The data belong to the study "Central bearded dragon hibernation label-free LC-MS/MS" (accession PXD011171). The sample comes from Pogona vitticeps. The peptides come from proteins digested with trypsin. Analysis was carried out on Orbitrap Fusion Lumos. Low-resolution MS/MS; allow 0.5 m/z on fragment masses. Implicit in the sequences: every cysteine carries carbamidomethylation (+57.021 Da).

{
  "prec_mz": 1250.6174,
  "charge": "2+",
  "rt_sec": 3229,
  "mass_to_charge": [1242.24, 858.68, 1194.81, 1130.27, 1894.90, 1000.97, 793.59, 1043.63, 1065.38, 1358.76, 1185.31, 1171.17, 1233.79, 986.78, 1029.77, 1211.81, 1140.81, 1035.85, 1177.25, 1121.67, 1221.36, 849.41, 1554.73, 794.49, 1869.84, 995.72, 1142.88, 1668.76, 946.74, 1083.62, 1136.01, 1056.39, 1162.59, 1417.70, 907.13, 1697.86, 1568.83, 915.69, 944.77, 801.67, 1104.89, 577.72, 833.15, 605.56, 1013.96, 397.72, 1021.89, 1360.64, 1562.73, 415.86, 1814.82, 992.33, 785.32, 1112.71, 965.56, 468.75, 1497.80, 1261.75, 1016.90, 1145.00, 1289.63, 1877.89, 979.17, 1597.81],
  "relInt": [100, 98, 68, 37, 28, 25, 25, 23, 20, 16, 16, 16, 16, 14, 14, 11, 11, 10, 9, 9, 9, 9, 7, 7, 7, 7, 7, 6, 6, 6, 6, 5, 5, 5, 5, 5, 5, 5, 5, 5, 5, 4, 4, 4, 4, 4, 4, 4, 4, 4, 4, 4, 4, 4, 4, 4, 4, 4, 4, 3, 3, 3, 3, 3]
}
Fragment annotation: {"946.74": "y8+", "1083.62": "y9+", "1140.81": "y10+", "1211.81": "y11+", "1358.76": "y12+", "793.59": "y14++", "1000.97": "y18++", "1065.38": "y19++", "1142.88": "b10+", "1289.63": "b11+", "1360.64": "b12+", "1417.70": "b13+", "1554.73": "b14+", "1668.76": "b15+", "1043.63": "b18++", "1497.80": "y13-NH3+", "1568.83": "y14-NH3+", "1697.86": "y15-NH3+", "849.41": "y15-H2O++", "1261.75": "a11+", "986.78": "b9+ or b17++", "1185.31": "b21++ or y21-H2O++"}
Top candidate: IEEELGDEARFAGHNFRNPSVL
Estimated confidence: 0.99
PTMs: none
Explained intensity: 30%
Cleavages seen: 10 of 21
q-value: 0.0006
Taxon: Pogona vitticeps